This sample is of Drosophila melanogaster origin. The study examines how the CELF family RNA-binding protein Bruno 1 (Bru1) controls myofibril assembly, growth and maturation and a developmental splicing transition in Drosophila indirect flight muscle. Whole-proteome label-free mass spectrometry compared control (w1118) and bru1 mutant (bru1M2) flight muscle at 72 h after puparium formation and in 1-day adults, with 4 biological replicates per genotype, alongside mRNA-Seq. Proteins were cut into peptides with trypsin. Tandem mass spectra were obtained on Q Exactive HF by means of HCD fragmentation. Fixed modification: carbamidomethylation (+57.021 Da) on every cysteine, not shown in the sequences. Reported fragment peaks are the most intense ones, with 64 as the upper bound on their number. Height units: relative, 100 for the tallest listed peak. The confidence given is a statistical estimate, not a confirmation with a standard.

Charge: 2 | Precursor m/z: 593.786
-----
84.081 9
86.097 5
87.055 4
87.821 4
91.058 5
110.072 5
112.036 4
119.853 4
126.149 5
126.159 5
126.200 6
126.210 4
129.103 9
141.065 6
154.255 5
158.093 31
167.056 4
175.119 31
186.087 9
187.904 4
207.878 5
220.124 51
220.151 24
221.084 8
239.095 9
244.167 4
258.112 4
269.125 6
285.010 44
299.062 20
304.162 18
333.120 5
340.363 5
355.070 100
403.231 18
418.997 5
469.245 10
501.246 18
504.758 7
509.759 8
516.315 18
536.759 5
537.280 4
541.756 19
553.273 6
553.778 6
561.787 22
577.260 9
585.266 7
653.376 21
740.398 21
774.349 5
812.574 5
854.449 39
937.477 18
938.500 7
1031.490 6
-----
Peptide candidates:
* NAM[Oxidation]NSHLVER [0.99]
Modifications: oxidation on M3 | Calculated mass: 1185.5561 Da | Matched intensity: 39% | Bonds covered: 9 of 9 | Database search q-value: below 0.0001 | From protein: Small ribosomal subunit protein uS2m (mRpS2, Q8MSS7) | Organism: Drosophila melanogaster | Precursor neutral mass: 1185.557 Da | Residues the ladder does not order: none
Peak identities:
Imm-L/I 86.097
a1 87.055
Imm-H 110.072
a2 158.093
y1 175.119
b2 186.087
b3-CH4SO 269.125
y2 304.162
b3 333.120
y3 403.231
y8-CH4SO^2 469.245
y8^2 501.246
y4 516.315
y9^2 536.759
parent-CH4SO^2 561.787
parent-NH3^2 585.266
y5 653.376
y6 740.398
y7 854.449